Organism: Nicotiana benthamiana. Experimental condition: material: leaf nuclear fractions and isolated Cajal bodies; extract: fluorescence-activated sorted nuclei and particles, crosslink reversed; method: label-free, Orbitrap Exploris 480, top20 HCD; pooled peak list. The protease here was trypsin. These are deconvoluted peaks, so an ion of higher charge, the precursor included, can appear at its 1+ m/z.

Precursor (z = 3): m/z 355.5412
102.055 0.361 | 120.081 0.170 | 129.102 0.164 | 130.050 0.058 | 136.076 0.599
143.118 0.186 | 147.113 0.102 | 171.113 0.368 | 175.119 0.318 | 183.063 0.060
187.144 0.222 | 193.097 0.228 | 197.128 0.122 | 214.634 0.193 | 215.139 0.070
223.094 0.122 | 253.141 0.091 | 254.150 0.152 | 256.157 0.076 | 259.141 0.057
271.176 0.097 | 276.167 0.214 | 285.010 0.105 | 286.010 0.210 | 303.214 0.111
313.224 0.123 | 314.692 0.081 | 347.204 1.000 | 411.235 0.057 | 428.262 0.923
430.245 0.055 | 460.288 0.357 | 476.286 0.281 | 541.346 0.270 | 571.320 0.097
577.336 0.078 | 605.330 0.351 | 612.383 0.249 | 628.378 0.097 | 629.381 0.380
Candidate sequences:
- KALYEIATR - secure
Mods: none
Chemical formula: C48H81N13O14
Theoretical neutral mass: 1063.6026 Da
Bonds covered: 6 of 8
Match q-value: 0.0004
Neutral mass: 1063.602 Da
Order not fixed by the main ion series: K1-L3
Annotation: 102.055 [imm E], 136.076 [imm Y], 175.119 [y1], 259.141 [y2-NH3], 276.167 [y2], 313.224 [b3], 347.204 [y3], 460.288 [y4], 476.286 [b4], 571.320 [y5-H2O], 577.336 [a5], 605.330 [b5]